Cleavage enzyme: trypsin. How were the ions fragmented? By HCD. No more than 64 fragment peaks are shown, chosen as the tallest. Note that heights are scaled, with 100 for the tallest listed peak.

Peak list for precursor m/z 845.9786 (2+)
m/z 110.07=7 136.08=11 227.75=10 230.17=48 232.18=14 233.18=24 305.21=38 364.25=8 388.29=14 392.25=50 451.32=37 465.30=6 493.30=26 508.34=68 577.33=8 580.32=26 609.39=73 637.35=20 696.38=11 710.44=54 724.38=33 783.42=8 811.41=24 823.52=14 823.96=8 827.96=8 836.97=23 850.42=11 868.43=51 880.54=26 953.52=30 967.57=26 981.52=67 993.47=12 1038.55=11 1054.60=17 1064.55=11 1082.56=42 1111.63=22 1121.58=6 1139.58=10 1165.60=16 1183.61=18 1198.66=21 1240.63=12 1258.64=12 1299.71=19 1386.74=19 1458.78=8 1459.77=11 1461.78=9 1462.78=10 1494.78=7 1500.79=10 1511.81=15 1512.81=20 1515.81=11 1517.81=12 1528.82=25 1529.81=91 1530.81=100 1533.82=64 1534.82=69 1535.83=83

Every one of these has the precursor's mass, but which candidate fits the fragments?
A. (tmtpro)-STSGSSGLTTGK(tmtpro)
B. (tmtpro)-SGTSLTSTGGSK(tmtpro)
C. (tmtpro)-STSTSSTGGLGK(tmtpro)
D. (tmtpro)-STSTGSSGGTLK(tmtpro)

Final answer: A, (tmtpro)-STSGSSGLTTGK(tmtpro). The b and y ion matches total 22 for A, 6 for B, 10 for C and 8 for D.

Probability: 0.99
Explained peaks: 451.32 (y1), 508.34 (y2), 609.39 (y3), 710.44 (y4), 823.52 (y5), 880.54 (y6), 967.57 (y7), 1054.60 (y8), 1111.63 (y9), 1198.66 (y10), 1299.71 (y11), 392.25 (b1), 493.30 (b2), 580.32 (b3), 637.35 (b4), 724.38 (b5), 811.41 (b6), 868.43 (b7), 981.52 (b8), 1082.56 (b9), 1183.61 (b10), 1240.63 (b11), 850.42 (b7-H2O), 1064.55 (b9-H2O), 1165.60 (b10-H2O), 364.25 (a1), 465.30 (a2), 696.38 (a5), 783.42 (a6), 953.52 (a8), 836.97 (p-H2O++), 305.21 (cleaved tag)